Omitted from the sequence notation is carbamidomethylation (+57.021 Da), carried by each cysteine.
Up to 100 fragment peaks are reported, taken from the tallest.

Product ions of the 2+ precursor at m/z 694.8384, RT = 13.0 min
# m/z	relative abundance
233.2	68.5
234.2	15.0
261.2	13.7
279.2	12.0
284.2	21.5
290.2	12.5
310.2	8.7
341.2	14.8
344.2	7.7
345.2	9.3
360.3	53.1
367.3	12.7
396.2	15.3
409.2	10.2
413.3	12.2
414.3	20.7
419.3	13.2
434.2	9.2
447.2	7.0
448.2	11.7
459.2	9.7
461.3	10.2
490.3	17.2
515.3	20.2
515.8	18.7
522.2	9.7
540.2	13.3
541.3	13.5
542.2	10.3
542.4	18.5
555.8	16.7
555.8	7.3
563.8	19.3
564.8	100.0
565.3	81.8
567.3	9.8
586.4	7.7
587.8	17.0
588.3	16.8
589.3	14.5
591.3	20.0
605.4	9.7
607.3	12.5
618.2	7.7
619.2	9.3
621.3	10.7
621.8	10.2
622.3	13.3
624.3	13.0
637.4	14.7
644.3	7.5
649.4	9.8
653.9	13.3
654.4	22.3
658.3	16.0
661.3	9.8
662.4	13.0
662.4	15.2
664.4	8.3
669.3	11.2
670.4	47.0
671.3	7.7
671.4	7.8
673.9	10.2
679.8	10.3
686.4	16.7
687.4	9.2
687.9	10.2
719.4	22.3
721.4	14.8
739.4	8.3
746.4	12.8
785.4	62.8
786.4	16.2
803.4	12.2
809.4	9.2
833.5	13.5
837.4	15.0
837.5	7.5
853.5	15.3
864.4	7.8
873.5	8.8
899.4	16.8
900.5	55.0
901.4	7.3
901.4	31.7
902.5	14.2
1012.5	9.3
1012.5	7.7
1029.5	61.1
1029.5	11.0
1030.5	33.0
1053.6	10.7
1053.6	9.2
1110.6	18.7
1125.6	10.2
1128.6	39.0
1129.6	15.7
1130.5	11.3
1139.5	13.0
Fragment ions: 284.2 is y2 +HK | 341.2 is y3 +G | 541.3 is y5 +SL | 670.4 is y6 +E | 785.4 is y7 +D | 900.5 is y8 +D | 1029.5 is y9 +E | 515.3 is y9++ | 1128.6 is y10 +V | 564.8 is y10++ | 621.3 is y11++ +I | 261.2 is b2 +FI | 360.3 is b3 +V | 719.4 is b6 +EDD | 1012.5 is y9-NH3 | 1110.6 is y10-H2O | 555.8 is y10-H2O++ | 586.4 is b5-H2O | 233.2 is a2 | 461.3 is a4 | 671.3 is y6 isotope | 786.4 is y7 isotope | 901.4 is y8 isotope | 1129.6 is y10 isotope
Peptide matches:
#1 FIVEDDESLGHK (confident, 99%)
Modifications: none
Mass error: +0.2 ppm
Share of listed intensity explained: 40%
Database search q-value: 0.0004
From protein: DNA-directed RNA polymerase II subunit RPB2 (RPB2, P08518)
Residues: 638-649
Species: Saccharomyces cerevisiae

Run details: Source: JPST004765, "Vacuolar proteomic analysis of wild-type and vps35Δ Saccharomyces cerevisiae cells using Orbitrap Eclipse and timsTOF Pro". The sample is from Saccharomyces cerevisiae. Vacuoles isolated from stationary-phase yeast cells; label-free LC-MS/MS acquired on Orbitrap Eclipse and timsTOF Pro for cross-validation. Experimental condition: strain: BY4741; material: isolated vacuoles; genotype: wild type; time: stationary phase. The protease here was trypsin. Expect fragment mass errors of up to 0.5 m/z.